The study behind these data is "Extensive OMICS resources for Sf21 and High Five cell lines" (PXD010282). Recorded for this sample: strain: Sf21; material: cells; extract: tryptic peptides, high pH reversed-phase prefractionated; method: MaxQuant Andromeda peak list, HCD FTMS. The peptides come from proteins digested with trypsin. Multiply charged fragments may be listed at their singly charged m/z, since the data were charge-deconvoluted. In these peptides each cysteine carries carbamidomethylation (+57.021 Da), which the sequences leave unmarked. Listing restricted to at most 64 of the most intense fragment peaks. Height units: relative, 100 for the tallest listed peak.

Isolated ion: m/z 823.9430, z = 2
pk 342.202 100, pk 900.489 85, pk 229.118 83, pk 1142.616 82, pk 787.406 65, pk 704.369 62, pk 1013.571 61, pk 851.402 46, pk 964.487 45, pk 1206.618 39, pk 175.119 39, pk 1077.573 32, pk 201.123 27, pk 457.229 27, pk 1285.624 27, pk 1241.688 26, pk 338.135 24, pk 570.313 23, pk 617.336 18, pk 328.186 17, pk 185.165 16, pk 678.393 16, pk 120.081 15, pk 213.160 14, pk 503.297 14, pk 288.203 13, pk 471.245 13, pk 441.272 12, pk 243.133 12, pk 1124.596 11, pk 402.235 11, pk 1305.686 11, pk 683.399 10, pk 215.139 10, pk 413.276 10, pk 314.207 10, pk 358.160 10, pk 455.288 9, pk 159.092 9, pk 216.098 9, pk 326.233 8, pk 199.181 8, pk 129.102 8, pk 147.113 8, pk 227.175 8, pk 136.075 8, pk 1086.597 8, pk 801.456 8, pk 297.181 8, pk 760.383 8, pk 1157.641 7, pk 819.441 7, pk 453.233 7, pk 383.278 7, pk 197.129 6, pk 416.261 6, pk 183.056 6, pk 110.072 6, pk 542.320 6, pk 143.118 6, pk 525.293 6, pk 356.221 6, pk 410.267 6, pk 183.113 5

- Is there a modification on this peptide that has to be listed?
  Reportable modification: yes; oxidation on M8.

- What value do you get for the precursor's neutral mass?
  M = (m/z − 1.00728) × 2 = 1645.871 Da.

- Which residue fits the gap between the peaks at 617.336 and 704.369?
  The distance between the peaks is 87.033, which fits the residue mass of serine (S), 87.032.

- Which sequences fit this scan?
  LDIVELLM(ox)SNSQLR - near certain, 99%

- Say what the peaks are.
  y1 = 175.12, y2 = 288.20, y3 = 416.26, y4 = 503.30, y5 = 617.34, y6 = 704.37, y7 = 851.40, y8 = 964.49, y9 = 1077.57, y10 = 1206.62, y11 = 1305.69, b2 = 229.12, b3 = 342.20, b4 = 441.27, b5 = 570.31, b6 = 683.40, y7-CH4SO = 787.41, y8-CH4SO = 900.49, y9-CH4SO = 1013.57, y10-CH4SO = 1142.62, y11-CH4SO = 1241.69, a2 = 201.12, a3 = 314.21, a4 = 413.28, a5 = 542.32, int IV-CO = 185.17, int LL-CO = 199.18, int IV = 213.16, int EL-CO = 215.14, int SQ = 216.10, int LL = 227.18, int EL = 243.13, int DIV = 328.19, int ELL = 356.22, int IVEL = 455.29, int DIVE = 457.23